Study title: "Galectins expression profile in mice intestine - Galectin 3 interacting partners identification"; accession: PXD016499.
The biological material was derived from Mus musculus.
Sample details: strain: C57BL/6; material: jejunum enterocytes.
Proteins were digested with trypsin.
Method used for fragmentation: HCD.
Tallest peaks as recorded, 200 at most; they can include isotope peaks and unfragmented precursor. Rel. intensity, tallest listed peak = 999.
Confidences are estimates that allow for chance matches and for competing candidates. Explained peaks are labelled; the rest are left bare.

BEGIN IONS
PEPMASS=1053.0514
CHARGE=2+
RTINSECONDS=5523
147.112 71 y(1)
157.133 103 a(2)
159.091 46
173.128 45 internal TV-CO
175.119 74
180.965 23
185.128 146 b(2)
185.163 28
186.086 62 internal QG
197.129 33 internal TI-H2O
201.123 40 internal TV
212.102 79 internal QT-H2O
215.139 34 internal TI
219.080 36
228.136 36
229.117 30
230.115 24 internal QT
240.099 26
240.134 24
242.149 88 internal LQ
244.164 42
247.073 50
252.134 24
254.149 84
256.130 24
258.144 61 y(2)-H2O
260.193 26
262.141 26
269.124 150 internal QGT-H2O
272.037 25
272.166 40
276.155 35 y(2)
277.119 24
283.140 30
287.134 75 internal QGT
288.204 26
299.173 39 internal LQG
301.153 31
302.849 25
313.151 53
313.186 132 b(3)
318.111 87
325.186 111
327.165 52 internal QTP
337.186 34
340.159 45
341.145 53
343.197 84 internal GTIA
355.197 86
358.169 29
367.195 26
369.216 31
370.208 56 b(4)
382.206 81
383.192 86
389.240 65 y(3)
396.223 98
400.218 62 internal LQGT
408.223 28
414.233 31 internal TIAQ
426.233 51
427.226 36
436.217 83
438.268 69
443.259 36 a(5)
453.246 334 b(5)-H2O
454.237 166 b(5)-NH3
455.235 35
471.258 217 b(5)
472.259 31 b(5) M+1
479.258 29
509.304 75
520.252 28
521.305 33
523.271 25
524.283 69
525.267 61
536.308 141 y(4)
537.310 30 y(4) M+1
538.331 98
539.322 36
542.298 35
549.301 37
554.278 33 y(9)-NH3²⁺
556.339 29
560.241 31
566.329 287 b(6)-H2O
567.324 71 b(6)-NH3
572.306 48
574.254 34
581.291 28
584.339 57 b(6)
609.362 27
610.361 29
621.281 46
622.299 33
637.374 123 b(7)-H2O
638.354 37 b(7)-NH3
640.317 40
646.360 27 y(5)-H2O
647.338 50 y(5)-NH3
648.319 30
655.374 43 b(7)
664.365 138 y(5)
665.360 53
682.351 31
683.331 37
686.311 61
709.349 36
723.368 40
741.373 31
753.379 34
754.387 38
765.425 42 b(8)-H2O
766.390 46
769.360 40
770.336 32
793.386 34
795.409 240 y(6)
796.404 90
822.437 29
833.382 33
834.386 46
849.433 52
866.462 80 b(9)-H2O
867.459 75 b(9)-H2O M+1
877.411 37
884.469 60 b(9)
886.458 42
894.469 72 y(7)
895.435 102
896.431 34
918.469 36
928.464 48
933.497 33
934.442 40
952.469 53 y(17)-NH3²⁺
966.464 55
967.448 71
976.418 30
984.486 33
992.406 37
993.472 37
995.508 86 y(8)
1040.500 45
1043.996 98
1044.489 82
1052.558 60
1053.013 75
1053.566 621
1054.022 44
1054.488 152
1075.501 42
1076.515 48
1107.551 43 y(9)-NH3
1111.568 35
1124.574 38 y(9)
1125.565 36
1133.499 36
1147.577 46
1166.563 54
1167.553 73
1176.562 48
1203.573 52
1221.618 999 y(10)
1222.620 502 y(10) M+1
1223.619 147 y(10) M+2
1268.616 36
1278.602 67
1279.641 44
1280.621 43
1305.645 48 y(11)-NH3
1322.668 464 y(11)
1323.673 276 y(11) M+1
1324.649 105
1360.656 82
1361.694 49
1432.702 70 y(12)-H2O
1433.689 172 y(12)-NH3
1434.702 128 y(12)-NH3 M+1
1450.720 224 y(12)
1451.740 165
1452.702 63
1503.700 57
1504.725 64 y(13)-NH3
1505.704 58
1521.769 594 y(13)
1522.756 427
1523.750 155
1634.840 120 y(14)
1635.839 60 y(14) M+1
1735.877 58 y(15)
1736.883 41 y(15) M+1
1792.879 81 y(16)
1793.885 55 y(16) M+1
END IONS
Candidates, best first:
#1 ALQGTIAQTPETVMQFLEK - near certain
Mods: none | Chemical formula: C93H153N23O30S | Monoisotopic mass: 2104.0874 Da | Precursor error: +0.4 ppm | Intensity explained: 53% | Bond coverage: 17 of 18 | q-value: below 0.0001 | Organism: Mus musculus | Precursor neutral mass: 2104.088 Da | Residues the ladder does not order: A1-L2